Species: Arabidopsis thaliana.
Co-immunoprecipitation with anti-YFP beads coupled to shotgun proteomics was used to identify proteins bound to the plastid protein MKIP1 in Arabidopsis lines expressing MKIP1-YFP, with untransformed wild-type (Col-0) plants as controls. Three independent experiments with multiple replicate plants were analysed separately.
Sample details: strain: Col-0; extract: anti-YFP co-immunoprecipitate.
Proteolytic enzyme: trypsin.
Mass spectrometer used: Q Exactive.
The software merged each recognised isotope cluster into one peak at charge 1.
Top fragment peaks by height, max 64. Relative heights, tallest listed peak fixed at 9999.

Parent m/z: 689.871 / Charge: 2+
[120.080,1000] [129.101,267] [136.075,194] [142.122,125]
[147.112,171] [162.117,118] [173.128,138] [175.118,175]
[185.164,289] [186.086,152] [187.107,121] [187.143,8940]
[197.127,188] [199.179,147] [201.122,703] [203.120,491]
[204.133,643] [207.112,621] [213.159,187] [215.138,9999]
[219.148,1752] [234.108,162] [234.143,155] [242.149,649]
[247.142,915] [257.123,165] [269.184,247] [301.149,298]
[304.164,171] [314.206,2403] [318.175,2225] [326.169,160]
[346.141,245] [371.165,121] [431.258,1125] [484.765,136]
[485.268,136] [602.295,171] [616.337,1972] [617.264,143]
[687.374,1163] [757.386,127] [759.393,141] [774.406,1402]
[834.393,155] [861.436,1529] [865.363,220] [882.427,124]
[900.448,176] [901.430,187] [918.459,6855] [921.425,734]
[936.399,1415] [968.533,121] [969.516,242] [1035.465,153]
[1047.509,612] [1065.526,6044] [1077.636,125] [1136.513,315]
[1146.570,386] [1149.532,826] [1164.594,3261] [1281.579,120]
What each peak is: 120.08 imm F, 129.10 y1-H2O+, 147.11 y1+, 185.16 internal IV-CO, 186.09 internal GQ, 187.11 y2-NH3+, 187.14 a2+, 197.13 b2-H2O+, 204.13 y2+, 213.16 internal IV, 215.14 b2+, 219.15 internal VF-CO, 242.15 internal QI, 247.14 internal VF, 257.12 internal AGQ, 301.15 y3-NH3+, 304.16 internal VFG, 314.21 b3+, 318.18 y3+, 431.26 y4+, 616.34 y6+, 687.37 y7+, 757.39 y8-NH3+, 774.41 y8+, 861.44 y9+, 900.45 y10-H2O+, 901.43 y10-NH3+, 918.46 y10+, 1047.51 y11-H2O+, 1065.53 y11+, 1164.59 y12+
Possible peptides:
#1 TIVFGSSAGQINGK: 0.99
Modifications: none; Formula: C60H99N17O20; Bond coverage: 11 of 13; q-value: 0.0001; Observed mass: 1377.727 Da; Residues whose order the peaks leave open: T1-I2, G9-Q10